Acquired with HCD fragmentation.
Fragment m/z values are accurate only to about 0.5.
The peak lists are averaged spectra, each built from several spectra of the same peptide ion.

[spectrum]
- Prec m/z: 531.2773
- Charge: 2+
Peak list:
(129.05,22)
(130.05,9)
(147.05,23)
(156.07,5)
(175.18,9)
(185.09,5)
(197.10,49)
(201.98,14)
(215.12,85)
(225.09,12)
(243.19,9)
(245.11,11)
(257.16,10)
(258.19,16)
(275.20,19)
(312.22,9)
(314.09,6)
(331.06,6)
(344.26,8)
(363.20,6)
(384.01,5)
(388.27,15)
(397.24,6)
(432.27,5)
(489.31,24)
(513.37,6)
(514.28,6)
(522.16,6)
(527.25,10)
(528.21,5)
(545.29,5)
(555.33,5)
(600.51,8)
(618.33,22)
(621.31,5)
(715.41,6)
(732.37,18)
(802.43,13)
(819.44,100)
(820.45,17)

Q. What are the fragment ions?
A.
y1 +K 147.05
y2 +Q 275.20
y3 +L 388.27
y4 +T 489.31
y4++ 245.11
y5 +E 618.33
y6 +N 732.37
y7 +S 819.44
b2 +EI 243.19
y1-H2O 129.05
y2-H2O 257.16
y2-NH3 258.19
y6-NH3 715.41
y7-NH3 802.43
b2-H2O 225.09
b3-H2O 312.22
b5-H2O 555.33
a2 215.12
a5 545.29
y7 13C 820.45

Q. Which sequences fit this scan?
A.
1. EISNETLQK (firm, 99%)

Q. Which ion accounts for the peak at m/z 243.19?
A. m/z: 243.19 | Ion: b2 | Description: the first 2 residues (EI), charge 1+

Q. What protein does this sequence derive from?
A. Uncharacterized Na(+)/H(+) exchanger YjcE (yjcE, P32703), residues 524 to 532.

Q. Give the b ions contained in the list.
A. b2.